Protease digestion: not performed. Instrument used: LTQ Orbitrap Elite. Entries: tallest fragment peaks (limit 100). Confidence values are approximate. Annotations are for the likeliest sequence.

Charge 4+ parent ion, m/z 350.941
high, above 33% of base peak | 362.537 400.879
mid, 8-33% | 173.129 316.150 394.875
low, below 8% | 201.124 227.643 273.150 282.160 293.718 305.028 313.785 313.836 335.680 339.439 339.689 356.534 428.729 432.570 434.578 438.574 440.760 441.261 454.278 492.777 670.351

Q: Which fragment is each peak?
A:
* 173.129 = a(2)
* 201.124 = b(2)
* 227.643 = y(4)^2
* 273.150 = b(5)^2
* 316.150 = b(3)
* 335.680 = y(6)^2
* 362.537 = y(10)^3
* 400.879 = y(11)^3
* 428.729 = y(8)^2
* 438.574 = y(12)^3
* 454.278 = y(4)
* 492.777 = y(9)^2
* 670.351 = y(6)

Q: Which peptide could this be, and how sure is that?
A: SLDTKSVSEGHLK - almost certain

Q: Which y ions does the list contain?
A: y4, y6, y8, y9, y10, y11 and y12.